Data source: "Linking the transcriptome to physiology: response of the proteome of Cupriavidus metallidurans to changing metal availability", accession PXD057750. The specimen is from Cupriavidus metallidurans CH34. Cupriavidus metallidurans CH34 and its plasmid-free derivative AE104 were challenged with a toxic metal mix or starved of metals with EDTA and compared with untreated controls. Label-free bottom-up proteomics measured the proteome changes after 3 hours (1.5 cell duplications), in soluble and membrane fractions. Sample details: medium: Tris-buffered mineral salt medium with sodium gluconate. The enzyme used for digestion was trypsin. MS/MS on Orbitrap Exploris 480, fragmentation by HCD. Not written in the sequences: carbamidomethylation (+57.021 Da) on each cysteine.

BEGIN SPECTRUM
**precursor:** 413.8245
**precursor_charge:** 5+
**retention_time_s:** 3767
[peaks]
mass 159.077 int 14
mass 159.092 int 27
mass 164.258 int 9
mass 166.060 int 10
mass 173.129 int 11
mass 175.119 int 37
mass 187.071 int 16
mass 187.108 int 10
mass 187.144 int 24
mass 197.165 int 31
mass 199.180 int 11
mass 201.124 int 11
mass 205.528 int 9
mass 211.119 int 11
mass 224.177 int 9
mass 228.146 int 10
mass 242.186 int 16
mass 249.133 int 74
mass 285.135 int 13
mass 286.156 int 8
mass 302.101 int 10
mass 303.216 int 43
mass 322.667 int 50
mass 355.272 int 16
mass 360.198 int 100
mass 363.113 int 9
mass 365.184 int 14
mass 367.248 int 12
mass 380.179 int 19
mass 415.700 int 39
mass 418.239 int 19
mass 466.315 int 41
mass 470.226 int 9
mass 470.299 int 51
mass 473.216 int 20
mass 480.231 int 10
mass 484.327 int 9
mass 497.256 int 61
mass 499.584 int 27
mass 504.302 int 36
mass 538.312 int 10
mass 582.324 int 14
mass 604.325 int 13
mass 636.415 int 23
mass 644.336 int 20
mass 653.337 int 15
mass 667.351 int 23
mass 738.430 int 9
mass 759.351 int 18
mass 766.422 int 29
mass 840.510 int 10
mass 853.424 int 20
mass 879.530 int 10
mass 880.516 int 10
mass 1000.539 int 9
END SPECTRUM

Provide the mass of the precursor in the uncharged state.
Neutral mass: 2064.086 Da; formula: (m/z − 1.00728) × 5.

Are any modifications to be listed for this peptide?
No modifications to list.

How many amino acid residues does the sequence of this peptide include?
Length: 18 residues.

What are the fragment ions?
y(1) +R 175.12 | y(3) +GQ 360.20 | y(4) +H 497.26 | y(4)^2 249.13 | y(5) +F 644.34 | y(5)^2 322.67 | y(6) +D 759.35 | y(6)^2 380.18 | y(7)^2 +A 415.70 | y(8)^2 +D 473.22 | y(13)^3 499.58 | b(2) +KI 242.19 | b(3) +I 355.27 | b(4) +D 470.30 | b(9)^2 504.30 | y(2)-17 286.16 | y(4)-17 480.23 | b(2)-18 224.18 | internal DA-28 159.08 | internal DA 187.07 | internal AR 228.15 | internal FH 285.14 | internal DAD 302.10

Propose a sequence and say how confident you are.
KIIDVARPNLDADFHGQR [99%]

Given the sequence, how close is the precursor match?
The error is -0.2 ppm, given a calculated m/z of 413.8246.

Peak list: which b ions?
b2, b3, b4 and b9.

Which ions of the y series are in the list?
y1, y3, y4, y5, y6, y7, y8 and y13.

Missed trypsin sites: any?
Number missed: 1, directly after K1.